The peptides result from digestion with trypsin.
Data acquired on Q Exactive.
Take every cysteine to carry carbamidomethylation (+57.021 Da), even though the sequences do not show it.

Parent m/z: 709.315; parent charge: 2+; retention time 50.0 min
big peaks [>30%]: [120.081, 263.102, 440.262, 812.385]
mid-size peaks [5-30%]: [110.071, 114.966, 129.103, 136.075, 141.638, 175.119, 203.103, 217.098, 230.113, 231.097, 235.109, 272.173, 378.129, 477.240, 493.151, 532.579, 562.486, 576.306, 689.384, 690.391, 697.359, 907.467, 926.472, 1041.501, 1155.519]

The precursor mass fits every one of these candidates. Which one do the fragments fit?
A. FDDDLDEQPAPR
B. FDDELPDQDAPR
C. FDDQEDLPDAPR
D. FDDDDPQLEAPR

Best fit: A
How many b and y ions does each candidate match? 9 for A, 5 for B, 5 for C and 6 for D.

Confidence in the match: 99%
Labelled peaks:
175.119 → y1
272.173 → y2
440.262 → y4
697.359 → y6
812.385 → y7
1155.519 → y10
263.102 → b2
378.129 → b3
493.151 → b4
907.467 → y8-H2O
235.109 → a2
120.081 → immonium F